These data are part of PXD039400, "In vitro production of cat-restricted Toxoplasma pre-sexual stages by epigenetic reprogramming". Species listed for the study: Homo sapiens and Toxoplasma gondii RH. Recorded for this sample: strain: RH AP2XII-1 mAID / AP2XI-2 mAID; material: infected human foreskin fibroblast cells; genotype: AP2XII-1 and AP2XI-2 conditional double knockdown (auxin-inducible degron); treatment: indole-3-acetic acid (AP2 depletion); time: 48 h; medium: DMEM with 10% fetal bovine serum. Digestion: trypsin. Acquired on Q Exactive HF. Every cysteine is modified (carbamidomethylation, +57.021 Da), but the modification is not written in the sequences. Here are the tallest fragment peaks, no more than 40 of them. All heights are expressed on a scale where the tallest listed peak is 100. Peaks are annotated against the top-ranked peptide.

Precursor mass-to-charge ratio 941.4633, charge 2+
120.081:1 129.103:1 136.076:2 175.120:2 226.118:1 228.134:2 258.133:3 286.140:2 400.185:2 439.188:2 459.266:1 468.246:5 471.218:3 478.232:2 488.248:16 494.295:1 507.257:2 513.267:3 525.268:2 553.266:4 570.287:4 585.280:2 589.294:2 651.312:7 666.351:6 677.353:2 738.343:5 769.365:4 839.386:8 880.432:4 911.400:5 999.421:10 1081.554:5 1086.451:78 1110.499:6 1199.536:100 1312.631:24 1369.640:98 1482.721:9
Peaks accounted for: 136.076 imm(Y), 175.120 y1, 228.134 internal-LN, 286.140 b3, 400.185 b4, 471.218 y4-NH3, 488.248 y4, 513.267 b5, 553.266 b6-NH3, 570.287 b6, 651.312 y5, 666.351 b7-NH3, 738.343 y6, 839.386 y7, 999.421 y8, 1086.451 y9, 1199.536 y10, 1312.631 y11, 1369.640 y12, 1482.721 y13
ID: DGLNLGILSCTSYPSER (confidence 90%)
Formula: C79H128N22O29S; Monoisotopic mass: 1880.8938 Da; Error: +9.7 ppm; Bonds covered: 12 of 16; Order not fixed by the main ion series: D1-L3, P14-E16